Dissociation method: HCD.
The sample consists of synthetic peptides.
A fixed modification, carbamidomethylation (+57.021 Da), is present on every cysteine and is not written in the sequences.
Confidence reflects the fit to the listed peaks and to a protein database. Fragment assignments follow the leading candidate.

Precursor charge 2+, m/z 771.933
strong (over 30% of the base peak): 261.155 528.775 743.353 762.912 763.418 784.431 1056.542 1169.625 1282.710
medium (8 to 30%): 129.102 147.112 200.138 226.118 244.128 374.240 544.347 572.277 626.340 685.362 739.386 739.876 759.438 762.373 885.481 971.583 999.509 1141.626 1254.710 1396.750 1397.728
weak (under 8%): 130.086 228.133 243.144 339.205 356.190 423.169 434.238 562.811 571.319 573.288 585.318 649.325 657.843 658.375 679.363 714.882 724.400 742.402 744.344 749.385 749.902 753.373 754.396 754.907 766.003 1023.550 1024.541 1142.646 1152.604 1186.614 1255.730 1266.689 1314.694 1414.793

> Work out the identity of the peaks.
- y1 +K, 147.112
- y2 +N, 261.155
- y3 +I, 374.240
- y5 +GL, 544.347
- y7 +TN, 759.438
- y9 +LV, 971.583
- b5, 572.277
- b6 +L, 685.362
- b7 +V, 784.431
- b8 +T, 885.481
- b10 +NG, 1056.542
- b10^2, 528.775
- b11 +L, 1169.625
- b11^2, 585.318
- b12 +I, 1282.710
- b13 +N, 1396.750
- y1-H2O, 129.102
- y1-NH3, 130.086
- y2-H2O, 243.144
- y2-NH3, 244.128
- y7-NH3, 742.402
- b8-H2O^2, 434.238
- b11-NH3, 1152.604
- a11, 1141.626
- a12, 1254.710
- p-NH3^2, 763.418
- internal IN-CO, 200.138
- internal IN, 228.133

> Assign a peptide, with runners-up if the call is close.
RVNSDLVTNGLINK (near certain)

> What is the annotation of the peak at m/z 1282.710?
m/z 1282.710 is assigned as b12, that is, the first 12 residues (RVNSDLVTNGLI), charge 1+.

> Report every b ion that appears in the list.
b5, b6, b7, b8, b10, b11, b12 and b13.